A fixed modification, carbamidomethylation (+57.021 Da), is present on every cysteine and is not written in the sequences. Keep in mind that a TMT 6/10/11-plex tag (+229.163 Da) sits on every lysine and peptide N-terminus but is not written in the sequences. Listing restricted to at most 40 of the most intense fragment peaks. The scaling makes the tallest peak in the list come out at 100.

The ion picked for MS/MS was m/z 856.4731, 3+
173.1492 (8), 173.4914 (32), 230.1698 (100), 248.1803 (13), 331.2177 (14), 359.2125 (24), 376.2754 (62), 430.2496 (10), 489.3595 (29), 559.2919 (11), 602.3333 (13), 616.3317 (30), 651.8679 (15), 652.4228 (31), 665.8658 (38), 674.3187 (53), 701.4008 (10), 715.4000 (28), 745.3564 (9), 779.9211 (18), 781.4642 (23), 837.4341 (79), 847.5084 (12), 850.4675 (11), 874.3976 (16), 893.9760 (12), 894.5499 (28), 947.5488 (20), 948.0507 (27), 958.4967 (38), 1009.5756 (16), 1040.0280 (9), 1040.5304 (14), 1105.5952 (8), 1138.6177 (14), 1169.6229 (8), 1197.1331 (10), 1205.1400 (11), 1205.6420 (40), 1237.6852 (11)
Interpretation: EAEDAEKVVEDIEYLK
Confidence: confident, 99%
Mods: only the fixed ones
Precursor mass error: -0.5 ppm
Cleavages seen: 15 of 15
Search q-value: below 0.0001
Precursor neutral mass: 2566.397 Da
Residues whose order the peaks leave open: none
Peak identities:
230.1698: whole tag
837.4341: b11++
376.2754: y1
674.3187: b4
958.4967: b13++
665.8658: b8++
652.4228: y3
616.3317: b7++
489.3595: y2
894.5499: y5
715.4000: b9++
948.0507: y12++ isotope
359.2125: b1
781.4642: y4
947.5488: y12++
779.9211: b10++
874.3976: b6
1009.5756: y6
1138.6177: y7
1040.5304: b14++ isotope
331.2177: a1
847.5084: y10++
893.9760: b12++
850.4675: prec-H2O+++
559.2919: b3
1237.6852: y8
430.2496: b2
745.3564: b5
1040.0280: b14++

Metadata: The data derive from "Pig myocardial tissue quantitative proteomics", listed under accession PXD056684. Material from Sus scrofa domesticus was analysed. Sample details: strain: Large White; material: myocardial tissue. The protease here was trypsin. MS2 spectra: HCD, acquired on Orbitrap Fusion.